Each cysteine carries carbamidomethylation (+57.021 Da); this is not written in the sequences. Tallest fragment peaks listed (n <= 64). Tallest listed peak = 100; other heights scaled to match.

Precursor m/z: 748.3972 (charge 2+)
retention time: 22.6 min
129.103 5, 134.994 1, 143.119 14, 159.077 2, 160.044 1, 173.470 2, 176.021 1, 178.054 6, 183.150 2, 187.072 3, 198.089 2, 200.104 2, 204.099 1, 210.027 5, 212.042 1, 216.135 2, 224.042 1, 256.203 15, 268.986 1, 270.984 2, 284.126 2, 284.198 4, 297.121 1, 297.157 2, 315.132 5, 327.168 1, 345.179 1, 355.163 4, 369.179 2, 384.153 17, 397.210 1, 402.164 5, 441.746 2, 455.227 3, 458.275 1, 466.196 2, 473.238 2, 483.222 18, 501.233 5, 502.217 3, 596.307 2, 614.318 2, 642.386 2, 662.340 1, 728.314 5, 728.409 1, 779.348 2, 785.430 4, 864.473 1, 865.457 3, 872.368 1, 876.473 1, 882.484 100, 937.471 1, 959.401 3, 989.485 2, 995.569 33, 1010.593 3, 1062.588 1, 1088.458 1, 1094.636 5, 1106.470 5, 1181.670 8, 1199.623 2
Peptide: DAQSVIPGGVNSPVR
Confidence in the match: confident, 99%
Formula: C63H106N20O22
Explained intensity: 65%
From protein: Glutamate-1-semialdehyde 2,1-aminomutase (hemL, Q1Q3G1)
Position in protein: 39-53
Taxon: Kuenenia stuttgartiensis
Precursor neutral mass: 1494.780 Da
Specificity: one end was not made by the enzyme
Identified fragments:
129.103 5 [?], 134.994 1 [?], 143.119 14 [?], 159.077 2 [a2], 160.044 1 [?], 173.470 2 [?], 176.021 1 [?], 178.054 6 [?], 183.150 2 [?], 187.072 3 [b2], 198.089 2 [?], 200.104 2 [internal-AQ], 204.099 1 [?], 210.027 5 [?], 212.042 1 [?], 216.135 2 [?], 224.042 1 [?], 256.203 15 [?], 268.986 1 [?], 270.984 2 [?], 284.126 2 [?], 284.198 4 [?], 297.121 1 [b3-H2O], 297.157 2 [?], 315.132 5 [b3], 327.168 1 [?], 345.179 1 [?], 355.163 4 [?], 369.179 2 [?], 384.153 17 [b4-H2O], 397.210 1 [?], 402.164 5 [b4], 441.746 2 [y9 2+], 455.227 3 [?], 458.275 1 [y4], 466.196 2 [?], 473.238 2 [a5], 483.222 18 [b5-H2O], 501.233 5 [b5], 502.217 3 [?], 596.307 2 [b6-H2O], 614.318 2 [b6], 642.386 2 [?], 662.340 1 [?], 728.314 5 [?], 728.409 1 [y7], 779.348 2 [?], 785.430 4 [y8], 864.473 1 [y9-H2O], 865.457 3 [y9-NH3], 872.368 1 [?], 876.473 1 [?], 882.484 100 [y9], 937.471 1 [?], 959.401 3 [?], 989.485 2 [?], 995.569 33 [y10], 1010.593 3 [?], 1062.588 1 [?], 1088.458 1 [?], 1094.636 5 [y11], 1106.470 5 [?], 1181.670 8 [y12], 1199.623 2 [?]

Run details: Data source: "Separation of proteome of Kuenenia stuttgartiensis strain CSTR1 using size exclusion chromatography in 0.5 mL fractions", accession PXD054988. The biological material was derived from Candidatus Kuenenia stuttgartensis. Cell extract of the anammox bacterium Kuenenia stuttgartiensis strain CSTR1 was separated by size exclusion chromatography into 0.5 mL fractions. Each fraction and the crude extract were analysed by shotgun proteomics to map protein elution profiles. Digestion: trypsin. The peptide ions were fragmented by HCD; the mass spectrometer was Orbitrap Fusion.